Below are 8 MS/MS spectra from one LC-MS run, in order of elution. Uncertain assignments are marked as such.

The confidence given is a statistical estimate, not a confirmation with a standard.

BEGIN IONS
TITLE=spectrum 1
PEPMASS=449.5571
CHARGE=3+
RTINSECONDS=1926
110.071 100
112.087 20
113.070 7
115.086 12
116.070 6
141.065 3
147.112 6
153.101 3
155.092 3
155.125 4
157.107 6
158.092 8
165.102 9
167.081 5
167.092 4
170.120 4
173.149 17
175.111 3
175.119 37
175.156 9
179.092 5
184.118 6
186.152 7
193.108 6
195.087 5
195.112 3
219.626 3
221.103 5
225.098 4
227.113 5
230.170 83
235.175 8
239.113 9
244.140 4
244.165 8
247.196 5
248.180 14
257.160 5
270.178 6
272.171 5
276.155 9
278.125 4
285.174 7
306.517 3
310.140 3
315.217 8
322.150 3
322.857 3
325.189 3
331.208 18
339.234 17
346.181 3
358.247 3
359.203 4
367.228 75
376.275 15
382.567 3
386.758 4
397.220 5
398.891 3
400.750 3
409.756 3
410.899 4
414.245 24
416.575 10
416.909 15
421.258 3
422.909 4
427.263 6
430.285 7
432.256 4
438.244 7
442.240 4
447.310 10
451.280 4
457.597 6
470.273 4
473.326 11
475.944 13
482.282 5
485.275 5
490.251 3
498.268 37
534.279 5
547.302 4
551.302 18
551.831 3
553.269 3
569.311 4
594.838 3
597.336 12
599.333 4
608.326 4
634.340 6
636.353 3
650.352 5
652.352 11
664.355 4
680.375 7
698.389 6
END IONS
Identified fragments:
imm(H) 110.071
imm(R-NH3) 112.087
y(1)-H2O 157.107
y(1)-NH3 158.092
y(1) 175.119
b(1)^2 184.118
TH-H2O internal 221.103
whole tag 230.170
TH internal 239.113
y(2)-NH3 257.160
y(5)-H3PO4^2 276.155
y(3) 331.208
a(1) 339.234
b(1) 367.228
y(4)-H3PO4 414.245
a(2) 470.273
b(2) 498.268
y(5)-H3PO4 551.302
b(3) 597.336
y(6)-H3PO4 652.352
b(4)-H2O 680.375
b(4) 698.389
Best match: (tmt)-HMVTHT(ph)GVR, fairly confident

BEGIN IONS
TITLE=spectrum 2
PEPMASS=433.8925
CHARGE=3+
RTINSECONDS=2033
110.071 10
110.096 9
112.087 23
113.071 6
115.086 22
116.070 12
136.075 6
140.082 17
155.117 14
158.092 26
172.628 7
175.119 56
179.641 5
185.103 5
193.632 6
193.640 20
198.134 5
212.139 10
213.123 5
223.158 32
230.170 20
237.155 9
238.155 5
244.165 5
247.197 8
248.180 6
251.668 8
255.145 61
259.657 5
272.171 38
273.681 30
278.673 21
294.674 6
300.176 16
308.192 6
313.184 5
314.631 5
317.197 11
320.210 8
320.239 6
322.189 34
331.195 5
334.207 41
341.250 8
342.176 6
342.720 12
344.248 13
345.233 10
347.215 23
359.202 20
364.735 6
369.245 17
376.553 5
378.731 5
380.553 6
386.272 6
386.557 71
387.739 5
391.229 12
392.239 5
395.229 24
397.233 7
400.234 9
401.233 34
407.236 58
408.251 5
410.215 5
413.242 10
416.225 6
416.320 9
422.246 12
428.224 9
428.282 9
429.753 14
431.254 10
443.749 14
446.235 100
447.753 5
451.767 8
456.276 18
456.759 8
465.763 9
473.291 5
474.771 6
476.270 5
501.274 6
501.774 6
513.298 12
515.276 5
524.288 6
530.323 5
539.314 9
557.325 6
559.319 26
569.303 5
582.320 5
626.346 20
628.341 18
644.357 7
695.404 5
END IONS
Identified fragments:
imm(R-NH3) 112.087
y(1)-NH3 158.092
y(1) 175.119
b(1)^2 193.640
whole tag 230.170
b(2)^2 237.155
y(2)-NH3 255.145
y(2) 272.171
b(3)-H2O^2 278.673
b(4)-H3PO4^2 322.189
y(3)-NH3 342.176
y(3) 359.202
b(5)-H3PO4^2 378.731
b(1) 386.272
precursor-H3PO4^3 401.233
b(6)-H3PO4^2 422.246
y(4)-H2O 428.224
y(4) 446.235
b(2)-NH3 456.276
b(7)-H3PO4^2 465.763
b(3)-NH3 557.325
y(5) 559.319
y(6)-H3PO4 628.341
Best match: (tmt)-RSTS(ph)LSSPR, tentative or (tmt)-RST(ph)SLSSPR, doubtful
Same sequence; the site is what is uncertain.
Source protein: E3 ubiquitin-protein ligase Topors (TOPORS, Q9NS56); Protein positions: 564-572; Taxon: Homo sapiens

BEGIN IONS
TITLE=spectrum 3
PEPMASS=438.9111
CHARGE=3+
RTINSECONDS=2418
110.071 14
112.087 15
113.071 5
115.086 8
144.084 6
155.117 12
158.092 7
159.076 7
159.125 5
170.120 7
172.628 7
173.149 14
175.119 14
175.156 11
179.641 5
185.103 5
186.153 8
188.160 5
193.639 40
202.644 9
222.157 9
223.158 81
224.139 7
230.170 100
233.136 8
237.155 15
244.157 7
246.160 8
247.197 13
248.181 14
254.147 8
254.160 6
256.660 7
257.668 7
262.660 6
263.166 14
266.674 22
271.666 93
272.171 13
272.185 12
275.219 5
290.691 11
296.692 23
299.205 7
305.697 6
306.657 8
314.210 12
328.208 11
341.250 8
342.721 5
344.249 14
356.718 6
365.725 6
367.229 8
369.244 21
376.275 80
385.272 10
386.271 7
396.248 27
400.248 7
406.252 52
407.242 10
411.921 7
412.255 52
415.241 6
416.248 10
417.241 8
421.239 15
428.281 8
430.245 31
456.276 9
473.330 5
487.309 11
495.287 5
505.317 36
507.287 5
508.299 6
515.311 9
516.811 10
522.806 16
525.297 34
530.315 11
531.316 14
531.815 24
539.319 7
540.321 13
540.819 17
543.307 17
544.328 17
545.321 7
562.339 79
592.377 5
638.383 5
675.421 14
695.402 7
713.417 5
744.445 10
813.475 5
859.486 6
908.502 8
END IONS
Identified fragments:
imm(R-NH3) 112.087
b(1)^2 193.639
whole tag 230.170
b(2)^2 237.155
y(2)-H2O^2 244.157
b(3)-H3PO4^2 271.666
b(4)-H3PO4^2 328.208
b(5)-H3PO4^2 356.718
y(1) 376.275
b(1) 386.271
precursor-H3PO4^3 406.252
b(6)-H3PO4^2 421.239
b(2)-NH3 456.276
y(2)-H2O 487.309
y(2) 505.317
y(3)-H2O 544.328
y(3) 562.339
y(4) 675.421
y(5)-H3PO4 744.445
Best match: (tmt)-RSS(ph)LGEK(tmt), confident
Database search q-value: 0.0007; Source protein: Rab11 family-interacting protein 5 (RAB11FIP5, Q9BXF6); Protein positions: 480-486; Taxon: Homo sapiens

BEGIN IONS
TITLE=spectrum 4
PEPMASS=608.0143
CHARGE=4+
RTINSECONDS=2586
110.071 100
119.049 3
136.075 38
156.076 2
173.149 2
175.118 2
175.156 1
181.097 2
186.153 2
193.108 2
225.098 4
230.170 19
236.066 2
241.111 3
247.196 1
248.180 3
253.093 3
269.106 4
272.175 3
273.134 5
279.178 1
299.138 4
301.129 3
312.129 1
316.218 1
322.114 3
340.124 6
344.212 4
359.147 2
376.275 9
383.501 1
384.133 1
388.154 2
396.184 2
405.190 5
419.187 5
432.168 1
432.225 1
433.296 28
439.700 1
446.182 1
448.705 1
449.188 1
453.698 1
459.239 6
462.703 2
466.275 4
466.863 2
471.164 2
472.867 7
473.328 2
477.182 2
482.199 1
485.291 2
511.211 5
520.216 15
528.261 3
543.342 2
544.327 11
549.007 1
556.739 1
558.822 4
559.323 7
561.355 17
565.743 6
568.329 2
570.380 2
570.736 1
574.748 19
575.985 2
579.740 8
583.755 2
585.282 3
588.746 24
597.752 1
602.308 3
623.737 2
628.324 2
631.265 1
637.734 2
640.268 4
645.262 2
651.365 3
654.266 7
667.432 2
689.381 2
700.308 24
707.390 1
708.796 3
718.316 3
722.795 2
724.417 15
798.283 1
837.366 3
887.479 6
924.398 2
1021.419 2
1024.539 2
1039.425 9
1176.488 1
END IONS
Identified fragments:
imm(H) 110.071
imm(Y) 136.075
HS internal 225.098
whole tag 230.170
HM-CO internal 241.111
DH internal 253.093
HM internal 269.106
HY-CO internal 273.134
HY internal 301.129
a(1) 316.218
DHS-H2O internal 322.114
DHS internal 340.124
b(1) 344.212
y(1) 376.275
DHM internal 384.133
b(6)-H3PO4^2 419.187
MHY internal 432.168
y(2) 433.296
b(2) 459.239
b(7)-H3PO4^2 462.703
SDHM internal 471.164
HSDH internal 477.182
b(8)-H3PO4^2 520.216
b(3)-H3PO4 528.261
y(3)-H2O 543.342
y(3)-NH3 544.327
y(3) 561.355
b(4)-H3PO4 585.282
b(9)-H3PO4^2 588.746
b(9)^2 637.734
b(10)-H3PO4^2 654.266
b(5)-H3PO4 700.308
y(4)-NH3 707.390
b(11)-H3PO4^2 722.795
y(4) 724.417
b(5) 798.283
b(6)-H3PO4 837.366
y(5) 887.479
b(7)-H3PO4 924.398
y(6) 1024.539
b(8)-H3PO4 1039.425
b(9)-H3PO4 1176.488
Best match: (tmt)-NDS(ph)GDHSDHMHYYQGK(tmt), confident
Source protein: RNA-binding protein 6 (RBM6, P78332); Protein positions: 744-759; Taxon: Homo sapiens

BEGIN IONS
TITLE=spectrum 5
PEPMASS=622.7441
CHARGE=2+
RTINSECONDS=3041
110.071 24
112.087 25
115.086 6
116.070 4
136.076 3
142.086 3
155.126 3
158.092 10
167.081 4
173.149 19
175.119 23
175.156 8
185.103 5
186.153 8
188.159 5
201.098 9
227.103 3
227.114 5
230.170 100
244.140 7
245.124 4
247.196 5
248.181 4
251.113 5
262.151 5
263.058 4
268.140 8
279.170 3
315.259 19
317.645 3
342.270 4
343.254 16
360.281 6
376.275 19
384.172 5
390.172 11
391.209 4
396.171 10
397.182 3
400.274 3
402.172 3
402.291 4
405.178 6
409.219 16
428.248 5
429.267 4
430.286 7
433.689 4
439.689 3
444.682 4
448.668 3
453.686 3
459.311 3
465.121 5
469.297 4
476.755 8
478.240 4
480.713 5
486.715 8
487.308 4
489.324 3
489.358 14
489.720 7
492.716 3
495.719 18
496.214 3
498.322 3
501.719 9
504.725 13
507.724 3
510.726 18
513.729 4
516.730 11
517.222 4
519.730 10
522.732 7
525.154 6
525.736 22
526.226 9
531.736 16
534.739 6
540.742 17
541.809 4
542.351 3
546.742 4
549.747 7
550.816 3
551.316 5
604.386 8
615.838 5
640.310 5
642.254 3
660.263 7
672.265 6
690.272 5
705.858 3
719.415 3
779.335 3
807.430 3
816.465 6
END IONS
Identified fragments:
imm(R-NH3) 112.087
imm(Y) 136.076
y(1)-NH3 158.092
y(1) 175.119
whole tag 230.170
a(1) 315.259
b(1) 343.254
a(2) 402.291
y(3) 405.178
b(2) 430.286
Best match: (tmt)-ISS(ph)Y(ph)DDR, fairly confident
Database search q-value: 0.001; Source protein: Protein KHNYN (KHNYN, O15037); Protein positions: 520-526; Taxon: Homo sapiens

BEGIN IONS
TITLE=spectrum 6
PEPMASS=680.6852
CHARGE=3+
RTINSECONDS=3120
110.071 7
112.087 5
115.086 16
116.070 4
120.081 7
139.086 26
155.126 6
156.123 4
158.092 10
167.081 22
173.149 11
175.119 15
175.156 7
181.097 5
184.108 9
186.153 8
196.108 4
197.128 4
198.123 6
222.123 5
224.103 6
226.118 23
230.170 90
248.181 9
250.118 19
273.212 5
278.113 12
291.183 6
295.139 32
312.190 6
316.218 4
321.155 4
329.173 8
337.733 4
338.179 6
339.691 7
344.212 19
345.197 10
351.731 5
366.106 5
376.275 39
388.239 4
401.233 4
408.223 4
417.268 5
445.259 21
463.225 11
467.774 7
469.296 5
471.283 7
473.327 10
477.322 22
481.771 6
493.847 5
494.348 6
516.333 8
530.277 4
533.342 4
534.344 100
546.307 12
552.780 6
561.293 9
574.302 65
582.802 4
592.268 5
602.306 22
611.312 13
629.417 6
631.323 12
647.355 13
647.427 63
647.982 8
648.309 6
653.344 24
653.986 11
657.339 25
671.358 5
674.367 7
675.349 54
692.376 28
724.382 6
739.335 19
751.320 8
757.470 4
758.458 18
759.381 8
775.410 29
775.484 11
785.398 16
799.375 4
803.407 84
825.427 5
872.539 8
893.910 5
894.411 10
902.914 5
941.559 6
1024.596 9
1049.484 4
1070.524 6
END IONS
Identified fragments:
QP-CO internal 198.123
QP internal 226.118
whole tag 230.170
a(1) 316.218
b(1) 344.212
PTS(ph) internal 366.106
y(1) 376.275
a(2) 417.268
b(2) 445.259
y(7)-H3PO4^2 471.283
y(2) 477.322
y(3)-H2O 516.333
y(3) 534.344
a(3) 546.307
b(3) 574.302
y(4)-H2O 629.417
a(4) 647.355
y(4) 647.427
b(4)-H2O 657.339
b(4) 675.349
y(5)-H2O 757.470
y(5)-NH3 758.458
a(5) 775.410
y(5) 775.484
b(5)-H2O 785.398
b(5) 803.407
y(6) 872.539
y(7)-H3PO4 941.559
b(8)-H3PO4 1070.524
Best match: (tmt)-NTETQPTS(ph)PQLGTK(tmt), fairly confident
Source protein: Isoform 2 of Bromodomain-containing protein 1 (BRD1, O95696-2); Protein positions: 899-912; Taxon: Homo sapiens

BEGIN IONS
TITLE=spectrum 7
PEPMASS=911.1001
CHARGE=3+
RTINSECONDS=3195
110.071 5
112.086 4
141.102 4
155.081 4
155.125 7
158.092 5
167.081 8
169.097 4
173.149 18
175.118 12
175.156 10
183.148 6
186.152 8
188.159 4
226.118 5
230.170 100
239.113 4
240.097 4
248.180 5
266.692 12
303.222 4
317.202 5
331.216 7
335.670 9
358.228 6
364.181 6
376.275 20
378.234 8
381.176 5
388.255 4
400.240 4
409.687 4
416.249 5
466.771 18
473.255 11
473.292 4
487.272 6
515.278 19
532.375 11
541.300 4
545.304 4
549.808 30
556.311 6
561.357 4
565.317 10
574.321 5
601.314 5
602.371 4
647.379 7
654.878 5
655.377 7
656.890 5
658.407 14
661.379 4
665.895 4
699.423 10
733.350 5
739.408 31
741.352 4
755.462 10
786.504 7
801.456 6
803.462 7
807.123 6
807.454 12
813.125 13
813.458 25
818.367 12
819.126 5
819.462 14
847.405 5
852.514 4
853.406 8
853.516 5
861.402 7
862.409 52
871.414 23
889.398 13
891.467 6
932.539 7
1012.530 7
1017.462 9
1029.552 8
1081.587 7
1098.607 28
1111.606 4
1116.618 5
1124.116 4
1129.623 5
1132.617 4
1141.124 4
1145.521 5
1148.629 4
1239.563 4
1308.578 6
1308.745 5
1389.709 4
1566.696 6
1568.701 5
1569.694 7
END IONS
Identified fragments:
imm(R-NH3) 112.086
y(1)-NH3 158.092
y(1) 175.118
whole tag 230.170
b(1) 358.228
b(2) 487.272
y(5) 545.304
b(3) 601.314
y(7) 739.408
b(5) 818.367
b(6) 889.398
b(7) 1017.462
b(8) 1145.521
y(15)-H3PO4 1389.709
Best match: (tmt)-QENC(cam)GAQQVPAGPGTST(ph)PPSSPVR, tentative or (tmt)-QENC(cam)GAQQVPAGPGTS(ph)TPPSSPVR, doubtful or (tmt)-QENC(cam)GAQQVPAGPGT(ph)STPPSSPVR, doubtful
Same sequence; the site is what is uncertain.
Source protein: tRNA-dihydrouridine(47) synthase [NAD(P)(+)]-like (DUS3L, Q96G46); Protein positions: 257-280; Taxon: Homo sapiens

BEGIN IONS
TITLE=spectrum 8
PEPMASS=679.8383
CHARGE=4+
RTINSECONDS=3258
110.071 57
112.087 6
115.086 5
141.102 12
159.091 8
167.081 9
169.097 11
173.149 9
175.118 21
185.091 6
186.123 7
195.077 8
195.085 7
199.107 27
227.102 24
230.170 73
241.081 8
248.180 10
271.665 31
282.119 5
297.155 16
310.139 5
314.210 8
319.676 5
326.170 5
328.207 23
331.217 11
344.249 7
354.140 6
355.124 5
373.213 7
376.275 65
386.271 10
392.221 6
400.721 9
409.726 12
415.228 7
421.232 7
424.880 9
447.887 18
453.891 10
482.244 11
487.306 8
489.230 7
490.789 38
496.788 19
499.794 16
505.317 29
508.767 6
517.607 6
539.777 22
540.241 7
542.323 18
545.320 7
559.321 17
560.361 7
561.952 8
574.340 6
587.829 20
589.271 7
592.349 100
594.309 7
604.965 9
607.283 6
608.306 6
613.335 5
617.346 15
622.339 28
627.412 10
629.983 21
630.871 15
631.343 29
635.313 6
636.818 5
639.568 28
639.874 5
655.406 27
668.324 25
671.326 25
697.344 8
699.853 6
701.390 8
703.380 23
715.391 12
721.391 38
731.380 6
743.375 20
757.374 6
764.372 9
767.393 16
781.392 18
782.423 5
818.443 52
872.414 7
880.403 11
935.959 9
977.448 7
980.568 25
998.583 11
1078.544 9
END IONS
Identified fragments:
imm(H) 110.071
imm(R-NH3) 112.087
PA-CO internal 141.102
SP-H2O internal 167.081
PA internal 169.097
SP internal 185.091
HG internal 195.085
PE-CO internal 199.107
PE internal 227.102
whole tag 230.170
b(3)-H3PO4^2 271.665
HGS internal 282.119
PAQ internal 297.155
PLD internal 326.170
b(4)-H3PO4^2 328.207
y(1) 376.275
b(1) 386.271
y(5)-H2O^2 400.721
y(5)^2 409.726
b(9)^3 424.880
b(10)^3 453.891
y(2)-H2O 487.306
b(7)-H3PO4^2 490.789
y(2) 505.317
b(7)^2 539.777
PAQEN internal 540.241
b(3)-H3PO4 542.323
b(8)-H3PO4^2 559.321
y(3)-H2O 574.340
b(9)-H3PO4^2 587.829
y(3) 592.349
PLDHGS internal 607.283
b(8)^2 608.306
b(10)-H3PO4^2 631.343
b(9)^2 636.818
b(4)-H3PO4 655.406
b(10)-H2O^2 671.326
y(4)-H2O 703.380
b(12)-H3PO4^2 715.391
y(4) 721.391
b(12)^2 764.372
y(5) 818.443
b(7)-H3PO4 980.568
b(7) 1078.544
Best match: (tmt)-RSS(ph)LPLDHGSPAQENPESEK(tmt), leaning or (tmt)-RS(ph)SLPLDHGSPAQENPESEK(tmt), doubtful
Same sequence; the site is what is uncertain.
Source protein: DENN domain-containing protein 4C (DENND4C, Q5VZ89); Protein positions: 1276-1295; Taxon: Homo sapiens

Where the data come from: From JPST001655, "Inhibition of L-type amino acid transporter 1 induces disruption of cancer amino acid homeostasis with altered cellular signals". The biological source of the sample is Homo sapiens. Sample details: material: biliary tract cancer cells; strain: KKU-100; time: 15 min; extract: Fe(III)-IMAC phosphopeptide enrichment. For digestion, trypsin was used. Run on Q Exactive.